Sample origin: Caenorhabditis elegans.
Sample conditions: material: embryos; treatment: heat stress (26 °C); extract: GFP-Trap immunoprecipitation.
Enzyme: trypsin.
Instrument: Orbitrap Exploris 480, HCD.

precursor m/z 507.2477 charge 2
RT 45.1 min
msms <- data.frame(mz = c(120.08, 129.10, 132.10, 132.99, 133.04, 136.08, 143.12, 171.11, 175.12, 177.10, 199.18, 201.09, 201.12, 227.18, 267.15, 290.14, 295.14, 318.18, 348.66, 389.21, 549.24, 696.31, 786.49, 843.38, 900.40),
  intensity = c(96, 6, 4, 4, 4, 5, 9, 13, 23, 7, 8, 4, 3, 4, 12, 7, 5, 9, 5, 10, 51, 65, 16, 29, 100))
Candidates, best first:
#1 IGFFC(+57.02)VDR (confidence 99%)
Monoisotopic mass: 1012.4800 Da; Bond coverage: 7 of 7; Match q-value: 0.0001; Precursor neutral mass: 1012.481 Da; Order not shown by the fragments: none
Peaks accounted for: immonium F at 120.08, immonium C(cam) at 133.04, a2+ at 143.12, b2+ at 171.11, y1+ at 175.12, FF-CO internal at 267.15, y2+ at 290.14, FF internal at 295.14, b3+ at 318.18, y5++ at 348.66, y3+ at 389.21, y4+ at 549.24, y5+ at 696.31, y6+ at 843.38, y7+ at 900.40